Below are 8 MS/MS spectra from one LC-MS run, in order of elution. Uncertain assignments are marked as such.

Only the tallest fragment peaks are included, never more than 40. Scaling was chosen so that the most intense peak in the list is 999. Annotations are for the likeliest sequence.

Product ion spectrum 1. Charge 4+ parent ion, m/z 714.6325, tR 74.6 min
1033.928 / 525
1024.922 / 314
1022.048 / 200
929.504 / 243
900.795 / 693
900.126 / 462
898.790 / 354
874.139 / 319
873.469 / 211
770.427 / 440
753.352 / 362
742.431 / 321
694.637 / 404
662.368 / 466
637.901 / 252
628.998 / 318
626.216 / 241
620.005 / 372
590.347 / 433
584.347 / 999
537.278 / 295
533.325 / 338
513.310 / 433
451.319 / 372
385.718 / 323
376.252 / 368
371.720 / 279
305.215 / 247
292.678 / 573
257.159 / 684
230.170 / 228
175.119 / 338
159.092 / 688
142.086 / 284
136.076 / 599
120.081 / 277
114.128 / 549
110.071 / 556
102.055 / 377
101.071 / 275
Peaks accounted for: 175.119 is y(1), 120.081 is imm F, 136.076 is imm Y, 159.092 is imm W, 305.215 is tag ion
Suggested sequence: (tmtpro)-TSGFRPIAK(tmtpro)PAY(ph)SPASWSSR with an M+1 precursor, 0.40; or (tmtpro)-NT(ph)DLC(cam)ISSGSK(tmtpro)VSLFNRLR, 0.10
Different peptides fit this precursor.
Neutral mass: 2854.501 Da (M+1 peak)

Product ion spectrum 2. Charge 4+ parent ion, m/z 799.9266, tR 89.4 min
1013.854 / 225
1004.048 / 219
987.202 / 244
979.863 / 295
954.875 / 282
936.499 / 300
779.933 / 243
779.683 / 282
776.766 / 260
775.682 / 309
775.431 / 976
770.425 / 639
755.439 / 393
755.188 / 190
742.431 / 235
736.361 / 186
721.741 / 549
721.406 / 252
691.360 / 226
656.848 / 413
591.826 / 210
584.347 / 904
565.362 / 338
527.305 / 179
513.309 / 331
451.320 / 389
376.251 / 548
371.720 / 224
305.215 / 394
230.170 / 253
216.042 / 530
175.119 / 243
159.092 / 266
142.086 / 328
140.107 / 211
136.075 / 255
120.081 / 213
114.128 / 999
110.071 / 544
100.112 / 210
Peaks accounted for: 451.320 is y(1), 721.406 is y(9)^3+, 376.251 is b(1), 513.309 is b(2), 584.347 is b(3), 770.425 is b(4), 936.499 is b(6)-H3PO4, 742.431 is a(4), 110.071 is imm H, 136.075 is imm Y, 159.092 is imm W, 216.042 is imm Y(ph), 305.215 is tag ion, 721.741 is y(9)^3+ M+1
Suggested sequence: (tmtpro)-AHAWPS(ph)PYK(tmtpro)DY(ph)EVK(tmtpro)K(tmtpro) with an M+1 precursor, 0.30; or (tmtpro)-AHAWPSPY(ph)K(tmtpro)DY(ph)EVK(tmtpro)K(tmtpro) with an M+1 precursor, 0.25; or (tmtpro)-AHAWPS(ph)PY(ph)K(tmtpro)DYEVK(tmtpro)K(tmtpro) with an M+1 precursor, 0.25
The peaks do not settle the modification site.
Neutral mass: 3195.677 Da (M+1 peak)

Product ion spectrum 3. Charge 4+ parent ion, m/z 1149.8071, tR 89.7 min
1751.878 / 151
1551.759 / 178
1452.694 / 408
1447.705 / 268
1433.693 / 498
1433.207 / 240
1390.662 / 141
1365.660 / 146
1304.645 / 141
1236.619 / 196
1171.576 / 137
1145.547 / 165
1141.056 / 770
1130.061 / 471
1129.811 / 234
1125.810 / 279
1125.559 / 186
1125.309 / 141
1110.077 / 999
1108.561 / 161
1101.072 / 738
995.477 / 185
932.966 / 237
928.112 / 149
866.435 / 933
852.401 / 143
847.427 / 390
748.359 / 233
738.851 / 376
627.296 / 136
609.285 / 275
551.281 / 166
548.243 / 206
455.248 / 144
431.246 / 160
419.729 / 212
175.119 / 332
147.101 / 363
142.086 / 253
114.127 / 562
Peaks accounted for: 175.119 is y(1), 419.729 is y(7)^2+, 455.248 is y(8)^2+, 738.851 is y(12)^2+, 431.246 is b(4)^2+, 932.966 is b(13)^2+, 1390.662 is b(23)^2+
Suggested sequence: (tmtpro)-RREDALSSEGC(cam)LWPSESTVSGNGIPEPQVY(ph)APPRPTDR with an M+1 precursor, 0.60
Neutral mass: 4595.199 Da (M+1 peak)

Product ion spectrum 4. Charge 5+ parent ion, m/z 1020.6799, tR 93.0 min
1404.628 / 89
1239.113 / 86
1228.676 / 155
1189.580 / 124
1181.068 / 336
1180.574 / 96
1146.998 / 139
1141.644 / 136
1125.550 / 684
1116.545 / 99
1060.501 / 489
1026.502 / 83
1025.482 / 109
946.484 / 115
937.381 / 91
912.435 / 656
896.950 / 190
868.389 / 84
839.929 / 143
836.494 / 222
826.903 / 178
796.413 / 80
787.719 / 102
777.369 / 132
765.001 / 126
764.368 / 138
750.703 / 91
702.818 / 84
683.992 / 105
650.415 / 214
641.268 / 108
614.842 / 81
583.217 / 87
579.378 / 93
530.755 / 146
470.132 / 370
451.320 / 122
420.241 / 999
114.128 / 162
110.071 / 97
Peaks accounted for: 451.320 is y(1), 579.378 is y(2), 650.415 is y(3), 836.494 is y(4), 1141.644 is y(7), 1228.676 is y(8), 614.842 is y(8)^2+, 796.413 is y(11)^2+, 839.929 is y(12)^2+, 896.950 is y(13)^2+, 946.484 is y(14)^2+, 1026.502 is y(15)^2+, 1125.550 is y(17)^2+, 750.703 is y(17)^3+, 1189.580 is y(18)^2+, 1239.113 is y(19)^2+, 420.241 is b(1), 1060.501 is b(6), 530.755 is b(6)^2+, 777.369 is b(11)^2+, 826.903 is b(12)^2+, 912.435 is b(14)^2+, 1025.482 is b(16)^2+, 683.992 is b(16)^3+, 1146.998 is b(17)^2+, 765.001 is b(17)^3+, 1116.545 is y(17)-H2O^2+, 1180.574 is y(18)-H2O^2+, 1181.068 is y(18)-NH3^2+, 470.132 is internal-PEY(ph), 583.217 is internal-PEY(ph)L, 641.268 is internal-PHYQD, 110.071 is imm H
Suggested sequence: (tmtpro)-DPHYQDPHSTAVGNPEY(ph)LN(deam)TVQPTC(cam)VNSTFDSPAHWAQK(tmtpro) with an M+1 precursor, 0.50; or (tmtpro)-DPHYQDPHSTAVGNPEY(ph)LNTVQPTC(cam)VNSTFDSPAHWAQK(tmtpro) with an M+2 precursor, 0.35
The 1 Da shift has two readings: isotope or deamidation.
Taxon: Homo sapiens
Neutral mass: 5098.363 Da (M+1 peak)

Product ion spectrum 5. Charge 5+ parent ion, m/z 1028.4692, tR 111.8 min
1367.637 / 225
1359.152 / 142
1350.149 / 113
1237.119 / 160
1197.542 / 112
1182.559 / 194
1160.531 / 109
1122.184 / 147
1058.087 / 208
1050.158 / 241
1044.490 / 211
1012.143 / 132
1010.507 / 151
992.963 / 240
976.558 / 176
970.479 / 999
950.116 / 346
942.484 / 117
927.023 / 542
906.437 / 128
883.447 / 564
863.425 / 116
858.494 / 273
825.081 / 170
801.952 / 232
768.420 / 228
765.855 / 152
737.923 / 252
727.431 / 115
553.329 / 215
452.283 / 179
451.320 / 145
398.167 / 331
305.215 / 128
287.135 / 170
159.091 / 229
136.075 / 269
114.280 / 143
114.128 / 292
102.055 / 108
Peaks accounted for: 451.320 is y(1), 727.431 is y(3), 737.923 is y(7)^2+, 801.952 is y(8)^2+, 858.494 is y(9)^2+, 927.023 is y(10)^2+, 976.558 is y(11)^2+, 1058.087 is y(12)^2+, 1237.119 is y(14)^2+, 825.081 is y(14)^3+, 863.425 is y(15)^3+, 1359.152 is y(16)^2+, 906.437 is y(16)^3+, 950.116 is y(17)^3+, 1012.143 is y(18)^3+, 1050.158 is y(20)^3+, 1122.184 is y(22)^3+, 452.283 is b(1), 553.329 is b(2), 768.420 is b(4), 883.447 is b(5), 970.479 is b(6), 1182.559 is b(8), 1367.637 is b(10), 1350.149 is y(16)-H2O^2+, 942.484 is a(6), 398.167 is internal-PDGQ, 102.055 is imm E, 136.075 is imm Y, 159.091 is imm W, 305.215 is tag ion
Suggested sequence: (tmtpro)-FTSQDSPDGQYENSEGGWMEDY(ph)DYVHLQGK(tmtpro)EEFEK(tmtpro) with an M+1 precursor, 0.80; or (tmtpro)-FTSQDSPDGQYENSEGGWMEDYDY(ph)VHLQGK(tmtpro)EEFEK(tmtpro) with an M+1 precursor, 0.10
The peaks do not settle the modification site.
Taxon: Homo sapiens
Neutral mass: 5137.310 Da (M+1 peak)

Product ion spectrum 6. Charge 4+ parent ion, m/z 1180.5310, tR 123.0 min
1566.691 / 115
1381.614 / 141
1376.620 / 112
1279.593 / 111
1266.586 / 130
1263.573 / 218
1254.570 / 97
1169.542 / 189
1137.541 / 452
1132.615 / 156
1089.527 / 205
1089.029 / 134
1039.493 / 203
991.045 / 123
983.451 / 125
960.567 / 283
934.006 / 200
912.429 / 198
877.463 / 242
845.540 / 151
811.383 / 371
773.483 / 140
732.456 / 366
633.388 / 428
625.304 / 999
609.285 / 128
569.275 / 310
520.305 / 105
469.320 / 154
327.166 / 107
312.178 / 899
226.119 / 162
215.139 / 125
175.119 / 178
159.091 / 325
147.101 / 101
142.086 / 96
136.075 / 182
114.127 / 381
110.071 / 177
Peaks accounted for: 175.119 is y(1), 312.178 is y(2), 625.304 is y(5), 811.383 is y(6), 912.429 is y(7), 1137.541 is y(9), 569.275 is y(9)^2+, 1266.586 is y(10), 1381.614 is y(11), 1566.691 is y(13), 520.305 is b(3), 633.388 is b(4), 732.456 is b(5), 845.540 is b(6), 960.567 is b(7), 1132.615 is b(9), 1039.493 is b(16)^2+, 1089.029 is b(17)^2+, 226.119 is internal-PQ, 327.166 is internal-PQT, 110.071 is imm H, 136.075 is imm Y, 159.091 is imm W, 1089.527 is b(17)^2+ M+1
Suggested sequence: (tmtpro)-GTGLVLDGDTSY(ph)TYHLVC(cam)MGPEASGWGQDEPQTWPTDHR with an M+1 precursor, 0.40; or (tmtpro)-GTGLVLDGDTSYTY(ph)HLVC(cam)MGPEASGWGQDEPQTWPTDHR with an M+1 precursor, 0.40
The peaks do not settle the modification site.
Taxon: Homo sapiens
Neutral mass: 4718.095 Da (M+1 peak)

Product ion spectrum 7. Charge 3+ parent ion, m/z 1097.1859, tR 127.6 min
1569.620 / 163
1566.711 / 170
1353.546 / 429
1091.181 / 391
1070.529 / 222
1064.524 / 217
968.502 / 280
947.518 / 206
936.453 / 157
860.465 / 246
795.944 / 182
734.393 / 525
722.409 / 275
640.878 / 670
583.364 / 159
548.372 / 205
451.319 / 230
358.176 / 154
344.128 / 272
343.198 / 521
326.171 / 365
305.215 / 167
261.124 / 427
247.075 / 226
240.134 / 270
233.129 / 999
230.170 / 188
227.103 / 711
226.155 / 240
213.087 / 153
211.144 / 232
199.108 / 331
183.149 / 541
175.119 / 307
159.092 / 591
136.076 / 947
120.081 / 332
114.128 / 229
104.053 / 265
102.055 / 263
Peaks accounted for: 175.119 is y(1), 734.393 is y(6), 936.453 is y(8), 1353.546 is y(11), 1569.620 is y(13), 583.364 is b(4)^2+, 640.878 is b(5)^2+, 722.409 is b(6)^2+, 795.944 is b(7)^2+, 860.465 is b(8)^2+, 968.502 is b(10)^2+, 1091.181 is prec-NH3^3+, 102.055 is imm E, 120.081 is imm F, 136.076 is imm Y, 159.092 is imm W, 305.215 is tag ion
Suggested sequence: (tmtpro)-WK(tmtpro)LEDYFETDSSY(ph)SDANNFIR with an M+1 precursor, 0.90
Theoretical neutral mass: 3287.5309 Da
Backbone bonds with an ion: 9 of 20
Taxon: Homo sapiens
Neutral mass: 3288.536 Da (M+1 peak)

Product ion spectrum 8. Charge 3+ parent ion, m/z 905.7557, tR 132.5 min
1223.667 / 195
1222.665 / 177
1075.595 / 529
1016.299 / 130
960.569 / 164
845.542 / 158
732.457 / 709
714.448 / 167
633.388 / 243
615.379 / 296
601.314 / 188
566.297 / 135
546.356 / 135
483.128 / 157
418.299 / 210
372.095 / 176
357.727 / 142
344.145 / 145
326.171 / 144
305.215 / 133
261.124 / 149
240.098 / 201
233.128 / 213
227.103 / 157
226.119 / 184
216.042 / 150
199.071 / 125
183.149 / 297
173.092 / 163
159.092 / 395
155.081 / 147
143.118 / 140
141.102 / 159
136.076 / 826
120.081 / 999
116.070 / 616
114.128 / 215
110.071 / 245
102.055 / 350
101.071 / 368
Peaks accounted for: 116.070 is y(1), 418.299 is b(1), 546.356 is b(2), 633.388 is b(3), 732.457 is b(4), 845.542 is b(5), 960.569 is b(6), 1075.595 is b(7), 1222.665 is b(8), 226.119 is y(2)-H2O, 227.103 is y(2)-NH3, 615.379 is b(3)-H2O, 714.448 is b(4)-H2O, 155.081 is internal-TA-H2O, 173.092 is internal-TA, 344.145 is internal-LDD, 101.071 is imm Q, 102.055 is imm E, 120.081 is imm F, 136.076 is imm Y, 216.042 is imm Y(ph), 305.215 is tag ion, 1223.667 is b(8) M+1
Suggested sequence: (tmtpro)-LQSVLDDFY(ph)TATEGQYQQQP, 0.45; or (tmtpro)-LQSVLDDFYTATEGQY(ph)QQQP, 0.30; or (tmtpro)-LQSVLDDFYT(ph)ATEGQYQQQP, 0.05; or (tmtpro)-LQSVLDDFYTAT(ph)EGQYQQQP, 0.05
The peaks do not settle the modification site.
Taxon: Homo sapiens
Neutral mass: 2714.245 Da

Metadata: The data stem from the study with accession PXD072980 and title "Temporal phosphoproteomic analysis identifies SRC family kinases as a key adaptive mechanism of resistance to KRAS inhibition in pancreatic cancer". The sample was obtained from Homo sapiens. Sample details: strain: Panc 04.03; material: pancreatic cancer cells. Proteins were subjected to digestion with trypsin. Spectra were acquired by HCD fragmentation; the instrument was Orbitrap Exploris 480.